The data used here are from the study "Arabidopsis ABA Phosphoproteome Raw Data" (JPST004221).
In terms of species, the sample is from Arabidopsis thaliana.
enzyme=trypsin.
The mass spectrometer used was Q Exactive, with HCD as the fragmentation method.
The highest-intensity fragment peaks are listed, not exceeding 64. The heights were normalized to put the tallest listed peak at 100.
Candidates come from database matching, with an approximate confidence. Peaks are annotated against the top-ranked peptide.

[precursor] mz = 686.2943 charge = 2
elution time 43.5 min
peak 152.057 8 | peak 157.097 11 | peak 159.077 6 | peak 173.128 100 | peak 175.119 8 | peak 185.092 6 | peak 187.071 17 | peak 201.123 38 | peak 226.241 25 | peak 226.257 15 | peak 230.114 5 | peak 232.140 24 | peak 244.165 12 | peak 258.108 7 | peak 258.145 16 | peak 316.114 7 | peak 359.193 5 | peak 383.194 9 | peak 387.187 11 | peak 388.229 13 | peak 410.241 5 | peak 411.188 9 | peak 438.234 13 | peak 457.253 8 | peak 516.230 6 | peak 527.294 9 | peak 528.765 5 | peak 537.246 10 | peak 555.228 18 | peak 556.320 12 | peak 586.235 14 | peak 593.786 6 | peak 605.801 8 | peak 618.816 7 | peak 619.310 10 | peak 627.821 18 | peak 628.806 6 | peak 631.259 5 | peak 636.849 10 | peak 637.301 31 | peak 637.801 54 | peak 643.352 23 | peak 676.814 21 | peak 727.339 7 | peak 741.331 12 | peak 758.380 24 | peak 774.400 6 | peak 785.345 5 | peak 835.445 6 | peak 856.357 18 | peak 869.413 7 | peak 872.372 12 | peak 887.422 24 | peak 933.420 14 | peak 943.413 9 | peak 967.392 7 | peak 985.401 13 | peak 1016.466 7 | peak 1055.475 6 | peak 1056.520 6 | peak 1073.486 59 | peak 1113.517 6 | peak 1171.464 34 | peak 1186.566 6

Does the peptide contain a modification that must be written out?
Yep: phosphorylation on S9.

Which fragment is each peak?
175.119  y1
232.140  y2
388.229  y4
555.228  y5
741.331  y7
856.357  y8
985.401  y9
1171.464  y11
586.235  y11²⁺
201.123  b2
258.145  b3
387.187  b4
516.230  b5
631.259  b6
457.253  y5-H3PO4
556.320  y6-H3PO4
643.352  y7-H3PO4
758.380  y8-H3PO4
887.422  y9-H3PO4
967.392  y9-H2O
1016.466  y10-H3PO4
1073.486  y11-H3PO4
537.246  y11-H3PO4²⁺
1186.566  y12-H3PO4
593.786  y12-H3PO4²⁺
173.128  a2
359.193  a4
637.301  precursor-H3PO4²⁺
157.097  int(GV)
159.077  int(GE-CO)
187.071  int(GE)
316.114  int(GEE)

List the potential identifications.
* SLGEEDSVS(+79.97)GVGR (high)

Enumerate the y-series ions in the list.
y1, y2, y4, y5, y7, y8, y9 and y11.

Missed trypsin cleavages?
Missed cleavages: none.

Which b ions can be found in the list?
b2, b3, b4, b5 and b6.